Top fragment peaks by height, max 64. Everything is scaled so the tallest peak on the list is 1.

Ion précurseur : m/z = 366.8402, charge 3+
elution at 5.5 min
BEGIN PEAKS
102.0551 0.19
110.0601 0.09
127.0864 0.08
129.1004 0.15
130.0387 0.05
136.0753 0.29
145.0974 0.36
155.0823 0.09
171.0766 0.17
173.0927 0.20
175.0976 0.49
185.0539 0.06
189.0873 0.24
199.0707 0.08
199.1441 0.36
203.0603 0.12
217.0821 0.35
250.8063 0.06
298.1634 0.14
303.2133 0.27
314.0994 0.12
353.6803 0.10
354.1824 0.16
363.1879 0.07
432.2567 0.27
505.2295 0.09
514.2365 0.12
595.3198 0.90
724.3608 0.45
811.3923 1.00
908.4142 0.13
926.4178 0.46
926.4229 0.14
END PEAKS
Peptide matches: {"ATDSEYEKR": "99%"}
Matched intensity: 69% | Bonds covered: 7 of 8 | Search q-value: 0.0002 | Observed mass: 1097.499 Da | Order not fixed by the main ion series: K8-R9
Peaks accounted for: y6 at 811.3923; y4 at 595.3198; y5 at 724.3608; a2 at 145.0974; int(TD) at 217.0821; imm(Y) at 136.0753; y2 at 303.2133; y3 at 432.2567; int(TD-CO) at 189.0873; b2 at 173.0927; imm(E) at 102.0551; y7 at 926.4229; y4++ at 298.1634; y7-H2O at 908.4142; y8++ at 514.2365; y5-H2O++ at 353.6803; b2-H2O at 155.0823; y8-H2O++ at 505.2295; int(TD-H2O) at 199.0707

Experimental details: The biological material was derived from Acipenser baerii. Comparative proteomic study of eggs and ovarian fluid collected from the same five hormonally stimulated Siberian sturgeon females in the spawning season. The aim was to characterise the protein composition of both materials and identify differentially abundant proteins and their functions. Peptides were generated by digestion with trypsin. For these measurements the instrument was Orbitrap Exploris 480.